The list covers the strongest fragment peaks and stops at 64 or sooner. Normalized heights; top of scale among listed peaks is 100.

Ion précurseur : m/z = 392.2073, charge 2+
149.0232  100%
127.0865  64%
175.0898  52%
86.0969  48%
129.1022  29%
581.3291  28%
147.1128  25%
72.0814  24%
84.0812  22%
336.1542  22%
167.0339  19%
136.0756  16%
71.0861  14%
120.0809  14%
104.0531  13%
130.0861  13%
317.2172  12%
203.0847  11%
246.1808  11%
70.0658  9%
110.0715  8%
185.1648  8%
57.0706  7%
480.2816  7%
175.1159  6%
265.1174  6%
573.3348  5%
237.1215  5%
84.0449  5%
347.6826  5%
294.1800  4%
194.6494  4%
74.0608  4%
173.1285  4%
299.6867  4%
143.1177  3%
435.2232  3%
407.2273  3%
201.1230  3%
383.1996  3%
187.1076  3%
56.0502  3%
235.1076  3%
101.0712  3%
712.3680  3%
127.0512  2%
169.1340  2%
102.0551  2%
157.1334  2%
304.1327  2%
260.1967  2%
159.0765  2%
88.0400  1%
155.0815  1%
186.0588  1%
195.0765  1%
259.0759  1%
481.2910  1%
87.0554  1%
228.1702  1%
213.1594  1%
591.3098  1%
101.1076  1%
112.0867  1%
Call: MATYIGK, probability 80%; none of these, probability 20%
Fragment annotation: 74.0608 is immonium T, 84.0812 is immonium K-NH3, 86.0969 is immonium L/I, 101.1076 is immonium K, 104.0531 is immonium M, 129.1022 is y1-H2O, 130.0861 is y1-NH3, 136.0756 is immonium Y, 147.1128 is y1, 175.0898 is a2, 187.1076 is y2-NH3, 203.0847 is b2, 304.1327 is b3, 317.2172 is y3, 336.1542 is internal ATY, 383.1996 is parent-H2O(2+), 435.2232 is internal TYIG, 480.2816 is y4, 581.3291 is y5

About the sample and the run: The sample was digested using trypsin.